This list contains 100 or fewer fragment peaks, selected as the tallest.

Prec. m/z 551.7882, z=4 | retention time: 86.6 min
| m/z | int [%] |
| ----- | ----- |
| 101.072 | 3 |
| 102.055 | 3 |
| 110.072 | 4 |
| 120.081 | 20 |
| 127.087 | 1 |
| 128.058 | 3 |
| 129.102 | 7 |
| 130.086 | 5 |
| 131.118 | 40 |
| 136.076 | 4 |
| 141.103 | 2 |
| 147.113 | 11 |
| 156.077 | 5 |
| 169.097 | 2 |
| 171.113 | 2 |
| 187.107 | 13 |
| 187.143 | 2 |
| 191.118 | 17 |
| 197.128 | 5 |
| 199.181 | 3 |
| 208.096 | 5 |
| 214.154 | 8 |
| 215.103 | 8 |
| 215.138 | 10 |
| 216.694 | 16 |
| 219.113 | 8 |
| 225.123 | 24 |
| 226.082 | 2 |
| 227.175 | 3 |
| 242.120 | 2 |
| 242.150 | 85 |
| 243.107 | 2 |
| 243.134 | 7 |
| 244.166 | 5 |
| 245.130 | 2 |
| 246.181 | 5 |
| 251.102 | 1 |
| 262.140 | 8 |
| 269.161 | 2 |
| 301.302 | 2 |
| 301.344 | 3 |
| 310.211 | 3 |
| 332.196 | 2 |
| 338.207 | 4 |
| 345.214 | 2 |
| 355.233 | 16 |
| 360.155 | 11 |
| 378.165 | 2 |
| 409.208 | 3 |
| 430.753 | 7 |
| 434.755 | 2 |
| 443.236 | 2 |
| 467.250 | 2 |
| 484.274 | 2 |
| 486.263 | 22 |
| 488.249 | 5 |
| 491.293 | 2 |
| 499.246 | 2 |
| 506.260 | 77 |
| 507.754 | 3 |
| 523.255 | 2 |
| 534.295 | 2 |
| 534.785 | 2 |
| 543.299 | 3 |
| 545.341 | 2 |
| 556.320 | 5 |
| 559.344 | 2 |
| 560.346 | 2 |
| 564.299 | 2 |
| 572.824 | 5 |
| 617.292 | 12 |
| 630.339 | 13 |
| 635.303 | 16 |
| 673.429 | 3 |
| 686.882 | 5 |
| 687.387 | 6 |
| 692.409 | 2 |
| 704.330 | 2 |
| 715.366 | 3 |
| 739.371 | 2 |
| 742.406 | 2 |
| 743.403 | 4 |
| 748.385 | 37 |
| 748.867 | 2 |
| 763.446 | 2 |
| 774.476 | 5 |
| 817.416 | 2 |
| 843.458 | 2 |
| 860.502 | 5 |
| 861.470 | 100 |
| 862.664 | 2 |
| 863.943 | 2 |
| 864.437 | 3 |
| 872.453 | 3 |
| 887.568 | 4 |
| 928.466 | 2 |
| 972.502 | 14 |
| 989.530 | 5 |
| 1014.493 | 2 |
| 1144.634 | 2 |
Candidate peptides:
- AFLEENQLDYIIRSHEVK, 90%
Modified residues: none | Calculated monoisotopic mass: 2203.1273 Da | Precursor mass error: -1.6 ppm | Matched intensity: 17% | Cleavages seen: 11 of 17 | Source protein: Serine/threonine-protein phosphatase 5 (Ppp5c, Q60676) | Residues: 413-430 | Observed mass: 2203.124 Da | Residues whose order the peaks leave open: A1-F2, E5-N6, I12-E16
What each peak is: y1+ (147.113); y2+ (246.181); y7++ (434.755); y8++ (491.293); y9+ (1144.634); y9++ (572.824); y10++ (630.339); y11++ (686.882); y14++ (872.453); b2+ (219.113); b3+ (332.196); b6+ (704.330); y1-H2O+ (129.102); y1-NH3+ (130.086); y12-NH3++ (742.406); y14-NH3++ (863.943); y15-NH3++ (928.466); a2+ (191.118); immonium Q (101.072); immonium E (102.055); immonium H (110.072); immonium F (120.081); immonium Y (136.076); y11++ 13C (687.387); y14-NH3++ 13C (864.437)
Apparently also in the isolation window: LQLLEPFDK (2+), giving b2+ (242.150); y2+ (262.140); b3+ (355.233); y3+ (409.208); y4+ (506.260); y5+ (635.303); y6+ (748.385); y7+ (861.470); y8+ (989.530)

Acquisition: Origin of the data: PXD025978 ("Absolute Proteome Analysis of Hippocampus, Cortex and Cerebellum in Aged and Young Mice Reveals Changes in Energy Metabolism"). The sample material stems from Mus musculus. Sample conditions: strain: C57BL/10J; extract: SDS lysate, MED FASP LysC and trypsin digest. Cleavage enzyme: trypsin. The mass spectrometer used was Q Exactive HF, with HCD as the fragmentation method.